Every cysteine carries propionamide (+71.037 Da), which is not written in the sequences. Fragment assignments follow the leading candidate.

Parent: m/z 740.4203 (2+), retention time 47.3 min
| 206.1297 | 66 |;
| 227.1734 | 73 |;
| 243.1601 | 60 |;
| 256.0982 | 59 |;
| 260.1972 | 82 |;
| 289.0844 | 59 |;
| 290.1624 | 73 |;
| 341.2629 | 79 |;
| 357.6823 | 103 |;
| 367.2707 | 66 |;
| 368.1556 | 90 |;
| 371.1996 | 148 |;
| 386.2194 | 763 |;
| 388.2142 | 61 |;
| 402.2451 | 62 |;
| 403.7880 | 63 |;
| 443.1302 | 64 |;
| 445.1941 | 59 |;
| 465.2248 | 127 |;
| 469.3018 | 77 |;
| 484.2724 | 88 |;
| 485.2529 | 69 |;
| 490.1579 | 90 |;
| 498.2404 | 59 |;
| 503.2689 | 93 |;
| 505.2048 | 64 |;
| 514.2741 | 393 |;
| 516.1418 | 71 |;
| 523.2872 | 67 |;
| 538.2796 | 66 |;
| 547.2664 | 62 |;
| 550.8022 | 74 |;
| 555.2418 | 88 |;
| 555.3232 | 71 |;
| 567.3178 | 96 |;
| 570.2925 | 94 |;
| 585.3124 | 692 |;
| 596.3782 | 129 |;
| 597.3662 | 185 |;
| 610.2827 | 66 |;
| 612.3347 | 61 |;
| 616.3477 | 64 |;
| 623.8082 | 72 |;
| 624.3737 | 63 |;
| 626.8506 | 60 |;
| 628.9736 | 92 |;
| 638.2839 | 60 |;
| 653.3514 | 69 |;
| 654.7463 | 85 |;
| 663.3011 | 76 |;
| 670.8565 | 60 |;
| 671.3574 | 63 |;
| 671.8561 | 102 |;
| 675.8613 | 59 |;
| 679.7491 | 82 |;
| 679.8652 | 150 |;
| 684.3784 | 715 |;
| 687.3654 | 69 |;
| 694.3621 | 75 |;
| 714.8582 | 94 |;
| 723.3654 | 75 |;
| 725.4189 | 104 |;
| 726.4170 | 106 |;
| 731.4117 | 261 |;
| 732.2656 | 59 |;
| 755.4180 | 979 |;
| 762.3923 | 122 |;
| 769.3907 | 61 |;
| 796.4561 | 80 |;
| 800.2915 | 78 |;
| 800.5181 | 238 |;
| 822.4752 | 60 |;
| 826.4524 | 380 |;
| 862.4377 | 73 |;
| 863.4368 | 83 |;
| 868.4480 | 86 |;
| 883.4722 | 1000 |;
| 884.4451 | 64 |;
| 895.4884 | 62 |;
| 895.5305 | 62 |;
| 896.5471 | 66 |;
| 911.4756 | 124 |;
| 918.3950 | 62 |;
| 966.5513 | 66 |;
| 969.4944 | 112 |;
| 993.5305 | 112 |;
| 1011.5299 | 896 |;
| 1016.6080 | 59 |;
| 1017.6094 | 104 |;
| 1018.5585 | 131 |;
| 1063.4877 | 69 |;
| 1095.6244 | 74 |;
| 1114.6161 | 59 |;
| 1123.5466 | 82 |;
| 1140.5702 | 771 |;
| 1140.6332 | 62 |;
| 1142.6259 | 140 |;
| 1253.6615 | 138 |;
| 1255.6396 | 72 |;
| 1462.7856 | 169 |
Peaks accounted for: y3 +PNR 386.2194, y4 +Q 514.2741, y5 +A 585.3124, y6 +V 684.3784, y7 +A 755.4180, y8 +A 826.4524, y9 +G 883.4722, y10 +Q 1011.5299, y11 +E 1140.5702, y12 +L 1253.6615, b2 +LL 227.1734, b4 +LE 469.3018, b5 +Q 597.3662, b7 +GA 725.4189, b8 +A 796.4561, b9 +V 895.5305, b10 +A 966.5513, y11-17 1123.5466, precursor-18^2 731.4117
Best hit: LLLEQGAAVAQPNR
Certainty: 0.99
Next best: -
PTMs: none | Chemical formula: C64H110N20O20 | Calculated mass: 1478.8205 Da | Error: +3.7 ppm | Intensity explained: 54% | Backbone bonds with an ion: 10 of 13 | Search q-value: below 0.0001 | Species: Homo sapiens | Order not fixed by the main ion series: P12-R14

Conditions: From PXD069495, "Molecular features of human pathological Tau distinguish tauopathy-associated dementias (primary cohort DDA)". The sample originates from Homo sapiens. Recorded for this sample: material: cerebral cortex; clinical group: chronic traumatic encephalopathy; extract: sarkosyl-insoluble fraction. Proteolytic enzyme: trypsin. The experiment used timsTOF Pro as its mass spectrometer.